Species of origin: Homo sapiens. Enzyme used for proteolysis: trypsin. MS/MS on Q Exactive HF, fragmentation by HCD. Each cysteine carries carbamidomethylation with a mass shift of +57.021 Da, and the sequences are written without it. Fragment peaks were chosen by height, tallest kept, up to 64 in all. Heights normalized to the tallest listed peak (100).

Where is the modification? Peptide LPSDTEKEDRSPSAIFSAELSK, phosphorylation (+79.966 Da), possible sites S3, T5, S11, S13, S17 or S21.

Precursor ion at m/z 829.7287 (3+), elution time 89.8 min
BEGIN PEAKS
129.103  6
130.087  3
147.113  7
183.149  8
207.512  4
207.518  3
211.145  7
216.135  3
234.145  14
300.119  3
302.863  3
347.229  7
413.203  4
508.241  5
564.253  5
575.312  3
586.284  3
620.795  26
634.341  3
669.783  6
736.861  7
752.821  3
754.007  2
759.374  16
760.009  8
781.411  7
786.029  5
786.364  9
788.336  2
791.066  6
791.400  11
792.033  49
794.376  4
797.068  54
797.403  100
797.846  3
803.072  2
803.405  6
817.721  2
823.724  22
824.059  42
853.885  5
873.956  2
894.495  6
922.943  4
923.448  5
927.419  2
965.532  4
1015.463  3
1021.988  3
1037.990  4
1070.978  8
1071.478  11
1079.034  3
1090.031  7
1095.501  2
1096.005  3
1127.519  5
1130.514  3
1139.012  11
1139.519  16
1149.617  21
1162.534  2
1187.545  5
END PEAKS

Evidence: y(11) 2+ at 575.312, b(11) 2+ at 669.783 and y(11) at 1149.617. Fits S11. Does not fit S13. Placement on S11 fits y(13) 2+ at 736.861, y(14) 2+ at 794.376 and y(16) 2+ at 922.943; placement on T5 does not. Judged by b(11) 2+ at 669.783, y(7) at 781.411 and y(11) at 1149.617, the fit is to S11 and not to S17. The site is S11, and the peptide is written LPSDTEKEDRS(+79.97)PSAIFSAELSK.

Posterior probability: 0.99
What each peak is:
* 147.11 = y(1)
* 234.15 = y(2)
* 347.23 = y(3)
* 634.34 = y(6)
* 781.41 = y(7)
* 894.50 = y(8)
* 965.53 = y(9)
* 1149.62 = y(11)
* 575.31 = y(11) 2+
* 736.86 = y(13) 2+
* 794.38 = y(14) 2+
* 922.94 = y(16) 2+
* 1037.99 = y(18) 2+
* 1095.50 = y(19) 2+
* 1139.01 = y(20) 2+
* 1187.55 = y(21) 2+
* 792.03 = y(21) 3+
* 211.15 = b(2)
* 413.20 = b(4)
* 1015.46 = b(9)
* 586.28 = b(10) 2+
* 669.78 = b(11) 2+
* 853.89 = b(15) 2+
* 927.42 = b(16) 2+
* 1070.98 = b(19) 2+
* 1127.52 = b(20) 2+
* 129.10 = y(1)-H2O
* 130.09 = y(1)-NH3
* 216.14 = y(2)-H2O
* 873.96 = y(16)-H3PO4 2+
* 1090.03 = y(20)-H3PO4 2+
* 1130.51 = y(20)-NH3 2+
* 620.80 = b(11)-H3PO4 2+
* 752.82 = b(13)-H2O 2+
* 788.34 = b(14)-H2O 2+
* 1021.99 = b(19)-H3PO4 2+
* 183.15 = a(2)
* 797.07 = parent-H3PO4 3+
* 823.72 = parent-H2O 3+
* 824.06 = parent-NH3 3+
* 300.12 = internal-PSD
* 797.40 = parent-H3PO4 3+ isotope
* 923.45 = y(16) 2+ isotope
* 1071.48 = b(19) 2+ isotope
* 1096.01 = y(19) 2+ isotope
* 1139.52 = y(20) 2+ isotope